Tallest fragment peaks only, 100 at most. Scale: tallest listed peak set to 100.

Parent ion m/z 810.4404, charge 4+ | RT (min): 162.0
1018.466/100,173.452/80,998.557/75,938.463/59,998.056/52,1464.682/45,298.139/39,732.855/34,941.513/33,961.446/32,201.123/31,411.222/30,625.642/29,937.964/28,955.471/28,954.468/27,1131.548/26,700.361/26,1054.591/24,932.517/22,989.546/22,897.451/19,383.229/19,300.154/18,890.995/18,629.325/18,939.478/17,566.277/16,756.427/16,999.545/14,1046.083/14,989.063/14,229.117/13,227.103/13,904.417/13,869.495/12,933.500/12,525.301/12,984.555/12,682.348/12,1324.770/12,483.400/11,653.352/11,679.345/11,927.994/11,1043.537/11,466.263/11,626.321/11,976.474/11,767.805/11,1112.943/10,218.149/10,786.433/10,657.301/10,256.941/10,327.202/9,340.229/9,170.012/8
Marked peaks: 218.149 [y2] | 466.263 [y4] | 629.325 [y5] | 700.361 [y6] | 904.417 [y8] | 961.446 [y9] | 1018.466 [y10] | 1131.548 [y11] | 566.277 [y11++] | 756.427 [b7] | 869.495 [b8] | 890.995 [b16++] | 941.513 [b17++] | 998.056 [b18++] | 1054.591 [b19++] | 201.123 [y2-NH3] | 682.348 [y6-H2O] | 954.468 [y10-CH4SO] | 525.301 [b5-H2O] | 932.517 [b17-H2O++] | 989.063 [b18-H2O++] | 989.546 [b18-NH3++] | 1046.083 [b19-NH3++] | 229.117 [internal LD] | 327.202 [internal INV] | 955.471 [y10-CH4SO 13C] | 998.557 [b18++ 13C]
Peptide: VSDKINVINNLLDKVDTLIIGGGM(ox)AYTFAK
Confidence: 90%
Theoretical neutral mass: 3237.7319 Da
Precursor mass error: +0.2 ppm
Matched intensity: 52%
Observed mass: 3237.732 Da
Residues the ladder does not order: V1-V7, N9-D16, G23-M24, T27-F28, A29-K30

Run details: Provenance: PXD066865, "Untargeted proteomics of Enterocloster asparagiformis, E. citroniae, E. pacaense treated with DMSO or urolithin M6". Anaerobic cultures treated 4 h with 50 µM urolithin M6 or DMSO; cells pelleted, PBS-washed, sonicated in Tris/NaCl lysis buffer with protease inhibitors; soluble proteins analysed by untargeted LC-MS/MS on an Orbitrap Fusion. Proteins were cut into peptides with trypsin. Mass spectrometer: Orbitrap Fusion.